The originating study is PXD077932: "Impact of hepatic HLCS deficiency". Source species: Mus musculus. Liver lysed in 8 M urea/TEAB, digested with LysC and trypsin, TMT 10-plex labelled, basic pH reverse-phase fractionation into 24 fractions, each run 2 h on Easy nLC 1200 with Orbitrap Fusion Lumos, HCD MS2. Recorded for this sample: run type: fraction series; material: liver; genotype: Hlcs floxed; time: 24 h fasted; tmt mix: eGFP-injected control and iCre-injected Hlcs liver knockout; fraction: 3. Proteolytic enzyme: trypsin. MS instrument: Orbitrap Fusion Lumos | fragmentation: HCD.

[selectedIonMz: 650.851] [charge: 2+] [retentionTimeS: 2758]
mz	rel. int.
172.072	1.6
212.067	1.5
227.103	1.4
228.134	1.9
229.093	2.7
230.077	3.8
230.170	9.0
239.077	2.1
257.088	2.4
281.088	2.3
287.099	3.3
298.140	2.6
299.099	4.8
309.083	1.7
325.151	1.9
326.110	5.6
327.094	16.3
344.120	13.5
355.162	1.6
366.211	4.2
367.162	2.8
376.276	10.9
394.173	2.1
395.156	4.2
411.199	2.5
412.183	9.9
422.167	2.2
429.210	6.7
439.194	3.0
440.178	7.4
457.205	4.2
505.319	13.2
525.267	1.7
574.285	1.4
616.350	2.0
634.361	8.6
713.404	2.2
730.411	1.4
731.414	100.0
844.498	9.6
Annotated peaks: int NG (172.072), b2-H2O (212.067), int PE (227.103), int GGL (228.134), int NGG (229.093), b2 (230.077), whole tag (230.170), b3 (287.099), b4-H2O (326.110), b4-NH3 (327.094), b4 (344.120), y1 (376.276), a5 (429.210), b5-H2O (439.194), b5-NH3 (440.178), b5 (457.205), y2 (505.319), y3-H2O (616.350), y3 (634.361), y4-H2O (713.404), y4 (731.414), y5 (844.498)
Top candidate: DNGGLIPEEK(tmt) [99%]
PTMs: a TMT 6/10/11-plex tag on K10; Formula: C53[13C]4H94N13[15N]O20; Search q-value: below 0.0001; Measured neutral mass: 1299.687 Da